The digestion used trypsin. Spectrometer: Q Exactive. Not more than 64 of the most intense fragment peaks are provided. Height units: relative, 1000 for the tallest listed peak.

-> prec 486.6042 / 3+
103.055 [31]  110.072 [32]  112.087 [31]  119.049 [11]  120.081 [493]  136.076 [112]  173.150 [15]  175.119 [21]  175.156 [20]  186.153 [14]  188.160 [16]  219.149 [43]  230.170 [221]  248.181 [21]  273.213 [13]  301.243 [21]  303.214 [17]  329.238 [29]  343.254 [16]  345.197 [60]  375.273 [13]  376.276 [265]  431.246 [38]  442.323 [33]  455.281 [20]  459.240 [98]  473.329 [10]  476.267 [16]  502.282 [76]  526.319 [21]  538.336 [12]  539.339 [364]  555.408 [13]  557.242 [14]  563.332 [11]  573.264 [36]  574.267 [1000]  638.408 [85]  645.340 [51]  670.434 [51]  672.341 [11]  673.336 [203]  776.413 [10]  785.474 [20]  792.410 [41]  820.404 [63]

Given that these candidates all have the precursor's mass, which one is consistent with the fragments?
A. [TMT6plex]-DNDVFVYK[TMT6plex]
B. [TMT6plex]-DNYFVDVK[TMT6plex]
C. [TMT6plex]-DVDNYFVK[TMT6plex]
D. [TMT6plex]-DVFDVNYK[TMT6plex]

Option A: [TMT6plex]-DNDVFVYK[TMT6plex]. Match counts for b and y ions: 9 for A, 3 for B, 4 for C and 3 for D.

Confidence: 0.99
Fragment assignments:
  120.081 imm F
  136.076 imm Y
  230.170 cleaved tag
  345.197 b1
  376.276 y1
  431.246 a2
  459.240 b2
  539.339 y2
  557.242 b3-NH3
  574.267 b3
  638.408 y3
  645.340 a4
  673.336 b4
  785.474 y4
  792.410 a5
  820.404 b5